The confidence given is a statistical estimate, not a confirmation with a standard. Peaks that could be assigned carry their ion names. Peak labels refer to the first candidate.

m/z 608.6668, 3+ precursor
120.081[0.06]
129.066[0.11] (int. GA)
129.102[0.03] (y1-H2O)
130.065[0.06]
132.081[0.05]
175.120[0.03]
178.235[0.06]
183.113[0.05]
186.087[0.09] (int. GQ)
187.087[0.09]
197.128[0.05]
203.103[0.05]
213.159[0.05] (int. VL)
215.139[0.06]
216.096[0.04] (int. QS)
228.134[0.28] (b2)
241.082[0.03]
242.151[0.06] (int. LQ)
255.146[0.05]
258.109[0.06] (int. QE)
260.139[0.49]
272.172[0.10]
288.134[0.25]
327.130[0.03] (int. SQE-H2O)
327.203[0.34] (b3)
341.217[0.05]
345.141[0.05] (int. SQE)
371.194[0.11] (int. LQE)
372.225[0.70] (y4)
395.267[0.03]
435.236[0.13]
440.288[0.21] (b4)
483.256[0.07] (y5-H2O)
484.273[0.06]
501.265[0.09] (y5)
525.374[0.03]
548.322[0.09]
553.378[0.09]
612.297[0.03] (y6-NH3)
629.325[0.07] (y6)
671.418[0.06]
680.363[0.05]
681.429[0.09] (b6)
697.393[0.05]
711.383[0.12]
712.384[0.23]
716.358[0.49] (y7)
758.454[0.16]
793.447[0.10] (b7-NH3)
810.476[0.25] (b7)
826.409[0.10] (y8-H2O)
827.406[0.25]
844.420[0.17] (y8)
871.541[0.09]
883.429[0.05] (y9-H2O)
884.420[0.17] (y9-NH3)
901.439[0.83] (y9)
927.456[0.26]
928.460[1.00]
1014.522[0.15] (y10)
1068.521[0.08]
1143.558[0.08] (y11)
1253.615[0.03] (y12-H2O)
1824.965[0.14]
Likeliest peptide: LNVLLQEIGQSQEPGAK
Probability: 99%
Mass error: -0.2 ppm
Cleavages seen: 11 of 16
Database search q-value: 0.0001
Residues the ladder does not order: L1-N2, L5-Q6, P14-K17

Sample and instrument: Species in the dataset: Spodoptera frugiperda and Trichoplusia ni. Recorded for this sample: strain: High Five; material: cells; extract: tryptic peptides, high pH reversed-phase prefractionated; method: MaxQuant Andromeda peak list, HCD FTMS. Digest: trypsin. These are deconvoluted peaks, so an ion of higher charge, the precursor included, can appear at its 1+ m/z.